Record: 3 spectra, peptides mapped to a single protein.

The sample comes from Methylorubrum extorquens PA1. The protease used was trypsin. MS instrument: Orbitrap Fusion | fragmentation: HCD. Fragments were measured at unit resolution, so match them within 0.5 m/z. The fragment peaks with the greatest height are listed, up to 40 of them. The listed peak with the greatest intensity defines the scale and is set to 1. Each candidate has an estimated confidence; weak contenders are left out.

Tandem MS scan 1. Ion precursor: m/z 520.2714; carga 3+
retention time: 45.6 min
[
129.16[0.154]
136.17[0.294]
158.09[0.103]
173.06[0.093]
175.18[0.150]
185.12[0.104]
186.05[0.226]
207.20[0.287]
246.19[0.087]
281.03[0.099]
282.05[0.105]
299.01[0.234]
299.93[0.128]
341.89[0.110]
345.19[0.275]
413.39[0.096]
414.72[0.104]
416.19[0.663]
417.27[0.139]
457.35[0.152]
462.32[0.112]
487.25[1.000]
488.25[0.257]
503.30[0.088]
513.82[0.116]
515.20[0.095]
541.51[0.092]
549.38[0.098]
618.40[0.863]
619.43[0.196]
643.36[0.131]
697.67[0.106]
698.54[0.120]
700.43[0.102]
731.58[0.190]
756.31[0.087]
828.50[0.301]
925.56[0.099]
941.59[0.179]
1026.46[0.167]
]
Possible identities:
#1 GQKVDGDQLMAAVAR [99%]
Ions assigned:
[
129.16[0.154] (?)
136.17[0.294] (?)
158.09[0.103] (?)
173.06[0.093] (?)
175.18[0.150] (y1)
185.12[0.104] (?)
186.05[0.226] (b2)
207.20[0.287] (b4^2)
246.19[0.087] (y2)
281.03[0.099] (?)
282.05[0.105] (?)
299.01[0.234] (?)
299.93[0.128] (?)
341.89[0.110] (b7-18^2)
345.19[0.275] (y3)
413.39[0.096] (b4)
414.72[0.104] (b8^2)
416.19[0.663] (y4)
417.27[0.139] (y4 isotope)
457.35[0.152] (?)
462.32[0.112] (b9-18^2)
487.25[1.000] (y5)
488.25[0.257] (y5 isotope)
503.30[0.088] (?)
513.82[0.116] (?)
515.20[0.095] (?)
541.51[0.092] (?)
549.38[0.098] (?)
618.40[0.863] (y6)
619.43[0.196] (y6 isotope)
643.36[0.131] (?)
697.67[0.106] (?)
698.54[0.120] (?)
700.43[0.102] (b7)
731.58[0.190] (y7)
756.31[0.087] (?)
828.50[0.301] (b8)
925.56[0.099] (?)
941.59[0.179] (b9)
1026.46[0.167] (?)
]

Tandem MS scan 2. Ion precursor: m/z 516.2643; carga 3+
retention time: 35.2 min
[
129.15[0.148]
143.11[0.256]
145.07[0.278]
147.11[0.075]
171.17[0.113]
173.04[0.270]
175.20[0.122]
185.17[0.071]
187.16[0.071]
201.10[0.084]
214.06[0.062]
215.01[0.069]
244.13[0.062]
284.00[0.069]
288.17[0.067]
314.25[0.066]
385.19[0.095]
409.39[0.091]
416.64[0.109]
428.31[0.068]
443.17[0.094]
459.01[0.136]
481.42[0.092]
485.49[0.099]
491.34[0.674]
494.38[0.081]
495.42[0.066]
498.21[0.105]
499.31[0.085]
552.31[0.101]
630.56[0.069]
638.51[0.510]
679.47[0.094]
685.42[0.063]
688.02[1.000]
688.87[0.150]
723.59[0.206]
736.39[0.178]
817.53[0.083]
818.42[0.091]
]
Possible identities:
#1 TAVGDRYVLEHMR [99%]
Ions assigned:
[
129.15[0.148] (?)
143.11[0.256] (?)
145.07[0.278] (a2)
147.11[0.075] (?)
171.17[0.113] (?)
173.04[0.270] (b2)
175.20[0.122] (y1)
185.17[0.071] (?)
187.16[0.071] (?)
201.10[0.084] (?)
214.06[0.062] (?)
215.01[0.069] (?)
244.13[0.062] (a3)
284.00[0.069] (?)
288.17[0.067] (y2-18)
314.25[0.066] (?)
385.19[0.095] (?)
409.39[0.091] (?)
416.64[0.109] (?)
428.31[0.068] (?)
443.17[0.094] (y3)
459.01[0.136] (y11^3)
481.42[0.092] (?)
485.49[0.099] (?)
491.34[0.674] (?)
494.38[0.081] (?)
495.42[0.066] (?)
498.21[0.105] (?)
499.31[0.085] (?)
552.31[0.101] (y8^2)
630.56[0.069] (?)
638.51[0.510] (y10^2)
679.47[0.094] (?)
685.42[0.063] (y5)
688.02[1.000] (y11^2)
688.87[0.150] (?)
723.59[0.206] (y12^2)
736.39[0.178] (?)
817.53[0.083] (?)
818.42[0.091] (?)
]

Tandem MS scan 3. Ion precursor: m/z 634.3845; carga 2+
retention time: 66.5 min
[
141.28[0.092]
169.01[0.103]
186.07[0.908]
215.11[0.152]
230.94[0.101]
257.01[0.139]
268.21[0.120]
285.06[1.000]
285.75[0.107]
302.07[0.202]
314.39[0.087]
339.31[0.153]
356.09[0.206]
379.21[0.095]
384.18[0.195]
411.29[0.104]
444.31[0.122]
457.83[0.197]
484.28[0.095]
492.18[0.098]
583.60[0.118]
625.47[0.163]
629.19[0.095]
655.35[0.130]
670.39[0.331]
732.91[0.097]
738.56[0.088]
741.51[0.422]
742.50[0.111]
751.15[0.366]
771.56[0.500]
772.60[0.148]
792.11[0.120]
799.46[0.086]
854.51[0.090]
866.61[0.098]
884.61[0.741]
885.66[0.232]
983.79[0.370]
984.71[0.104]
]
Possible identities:
#1 ANVVITPELALK [99%]
Ions assigned:
[
141.28[0.092] (?)
169.01[0.103] (b2-17)
186.07[0.908] (b2)
215.11[0.152] (?)
230.94[0.101] (?)
257.01[0.139] (a3)
268.21[0.120] (b3-17)
285.06[1.000] (b3)
285.75[0.107] (?)
302.07[0.202] (?)
314.39[0.087] (?)
339.31[0.153] (?)
356.09[0.206] (a4)
379.21[0.095] (?)
384.18[0.195] (b4)
411.29[0.104] (?)
444.31[0.122] (y4)
457.83[0.197] (?)
484.28[0.095] (?)
492.18[0.098] (?)
583.60[0.118] (?)
625.47[0.163] (precursor-18^2)
629.19[0.095] (?)
655.35[0.130] (?)
670.39[0.331] (y6)
732.91[0.097] (?)
738.56[0.088] (?)
741.51[0.422] (?)
742.50[0.111] (?)
751.15[0.366] (?)
771.56[0.500] (y7)
772.60[0.148] (y7 isotope)
792.11[0.120] (?)
799.46[0.086] (?)
854.51[0.090] (?)
866.61[0.098] (y8-18)
884.61[0.741] (y8)
885.66[0.232] (y8 isotope)
983.79[0.370] (y9)
984.71[0.104] (y9 isotope)
]

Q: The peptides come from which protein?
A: Phosphoglucosamine mutase (glmM, A9W9G7).

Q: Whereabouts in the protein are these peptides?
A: ANVVITPELALK (14-25), GQKVDGDQLMAAVAR (254-268), TAVGDRYVLEHMR (305-317).

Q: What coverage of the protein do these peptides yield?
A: They cover 9% of the protein, 40 of its 446 residues.